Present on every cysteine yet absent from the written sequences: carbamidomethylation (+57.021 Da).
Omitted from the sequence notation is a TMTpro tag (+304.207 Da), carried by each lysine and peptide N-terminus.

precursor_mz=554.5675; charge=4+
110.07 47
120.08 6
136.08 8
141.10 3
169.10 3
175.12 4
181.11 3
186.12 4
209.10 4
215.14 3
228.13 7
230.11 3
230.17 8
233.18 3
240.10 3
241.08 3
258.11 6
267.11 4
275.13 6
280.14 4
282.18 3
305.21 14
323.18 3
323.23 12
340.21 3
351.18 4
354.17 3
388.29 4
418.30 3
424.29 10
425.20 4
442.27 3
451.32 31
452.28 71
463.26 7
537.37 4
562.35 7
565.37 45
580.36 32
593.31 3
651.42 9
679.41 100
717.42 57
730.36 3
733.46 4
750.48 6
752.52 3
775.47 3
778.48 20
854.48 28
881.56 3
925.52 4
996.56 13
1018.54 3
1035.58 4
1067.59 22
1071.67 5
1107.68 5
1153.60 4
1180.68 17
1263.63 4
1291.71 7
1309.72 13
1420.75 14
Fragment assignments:
679.41	b3
452.28	b1
717.42	y3
110.07	Imm-H
565.37	b2
580.36	y2
451.32	y1
854.48	y4
1067.59	y7
778.48	b4
1180.68	y8
1420.75	y10-17
305.21	tag ion
996.56	y6
1309.72	y9
424.29	a1
651.42	a3
228.13	int(LN)
463.26	y5^2
562.35	y2-18
1291.71	y9-18
258.11	int(QE)
750.48	a4
120.08	Imm-F
275.13	int(HH)
267.11	int(HE)
280.14	int(AAH)
537.37	a2
351.18	int(AAAH)
209.10	int(AH)
925.52	y5
1035.58	b6
181.11	int(AH-28)
240.10	int(QE-18)
230.11	int(QE-28)
Best hit: FLNVQELAAAHHEK (high)
Modified residues: only the fixed ones; Formula: C88[13C]14H161N23[15N]4O27; Theoretical neutral mass: 2214.2406 Da; Share of listed intensity explained: 84%; Backbone bonds with an ion: 13 of 13; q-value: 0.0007; Observed mass: 2214.241 Da

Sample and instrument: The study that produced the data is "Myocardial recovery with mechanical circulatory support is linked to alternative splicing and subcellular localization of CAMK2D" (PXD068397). The sample was sourced from Homo sapiens. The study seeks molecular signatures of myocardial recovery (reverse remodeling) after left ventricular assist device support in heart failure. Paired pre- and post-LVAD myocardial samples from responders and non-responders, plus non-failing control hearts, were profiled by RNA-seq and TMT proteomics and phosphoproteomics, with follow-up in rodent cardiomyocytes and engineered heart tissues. Enzyme: trypsin. Spectrometer: Q Exactive HF-X. Fragment peaks have been charge-reduced to 1+ wherever their charge could be determined.